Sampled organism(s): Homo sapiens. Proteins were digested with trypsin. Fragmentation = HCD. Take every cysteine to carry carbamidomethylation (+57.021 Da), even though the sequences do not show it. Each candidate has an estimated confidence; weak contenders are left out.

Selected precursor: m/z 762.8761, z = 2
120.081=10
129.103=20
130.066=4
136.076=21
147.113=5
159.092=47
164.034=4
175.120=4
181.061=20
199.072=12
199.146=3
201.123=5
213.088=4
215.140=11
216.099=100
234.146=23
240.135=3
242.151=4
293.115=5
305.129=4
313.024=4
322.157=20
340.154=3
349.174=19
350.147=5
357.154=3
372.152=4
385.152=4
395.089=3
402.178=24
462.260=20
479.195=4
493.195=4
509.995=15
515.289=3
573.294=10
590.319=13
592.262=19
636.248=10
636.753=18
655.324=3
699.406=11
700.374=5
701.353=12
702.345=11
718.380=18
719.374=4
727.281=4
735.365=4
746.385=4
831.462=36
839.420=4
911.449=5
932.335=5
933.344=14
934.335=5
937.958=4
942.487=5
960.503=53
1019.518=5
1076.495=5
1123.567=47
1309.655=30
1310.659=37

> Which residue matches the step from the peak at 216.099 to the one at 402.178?
Gap: 186.079 | Match: tryptophan (W) | Residue mass: 186.079

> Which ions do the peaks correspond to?
b2: 216.10
y8: 960.50
Imm-W: 159.09
y9: 1123.57
y10 M+1: 1310.66
y7: 831.46
y10: 1309.66
b3: 402.18
y2: 234.15
Imm-Y: 136.08
y4: 462.26
y1-18: 129.10
y3: 349.17
y6: 718.38
y5: 590.32
y6-17: 701.35
b2-17: 199.07
y5-17: 573.29
y1: 147.11
y6-18: 700.37
internal-YE: 293.12
y8-18: 942.49
b3-17: 385.15
internal-LQ: 242.15
internal-WYE: 479.20
y10^2: 655.32

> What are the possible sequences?
SQWYELQQLDSK
How sure: confident

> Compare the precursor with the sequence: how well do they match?
The computed m/z is 762.8701; the error is therefore +7.9 ppm.

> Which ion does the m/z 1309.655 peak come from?
Identity of m/z 1309.655: y10 - the last 10 residues (WYELQQLDSK), charge 1+.

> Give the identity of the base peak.
m/z 216.099 represents b2, namely the first 2 residues (SQ), charge 1+.

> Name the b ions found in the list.
b2 and b3.